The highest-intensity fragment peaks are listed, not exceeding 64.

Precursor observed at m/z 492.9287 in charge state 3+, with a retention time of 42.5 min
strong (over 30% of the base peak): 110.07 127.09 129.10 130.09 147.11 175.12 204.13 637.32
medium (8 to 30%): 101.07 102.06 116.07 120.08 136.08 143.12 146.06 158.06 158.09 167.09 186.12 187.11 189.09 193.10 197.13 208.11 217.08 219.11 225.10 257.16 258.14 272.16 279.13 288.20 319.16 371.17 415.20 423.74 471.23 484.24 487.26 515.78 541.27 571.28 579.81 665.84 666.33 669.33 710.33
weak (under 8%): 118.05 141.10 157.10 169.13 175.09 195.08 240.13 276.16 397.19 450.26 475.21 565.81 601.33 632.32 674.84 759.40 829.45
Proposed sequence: [+57.0215]-RPRPPNAPSQDGK
Confidence in the match: likely, 70%
Other contenders: none found
Measured neutral mass: 1475.764 Da
Interpreted peaks: y1 at 147.11, y2 at 204.13, y3 at 319.16, y12 2+ at 632.32, b7 2+ at 423.74, b9 2+ at 515.78, b10 2+ at 579.81, b11 2+ at 637.32, b12 2+ at 665.84, y1-H2O at 129.10, y1-NH3 at 130.09, y2-H2O at 186.12, y2-NH3 at 187.11, b3-NH3 at 450.26, b7-NH3 at 829.45, p-NH3 3+ at 487.26, imm. Q at 101.07, b12 2+ M+1 at 666.33

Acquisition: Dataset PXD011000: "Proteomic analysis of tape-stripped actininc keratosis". Organism(s): Homo sapiens. Sample details: material: skin stratum corneum (tape strip); clinical group: actinic keratosis lesion. Enzyme: trypsin. Fragmentation was carried out by HCD, with Q Exactive as the instrument.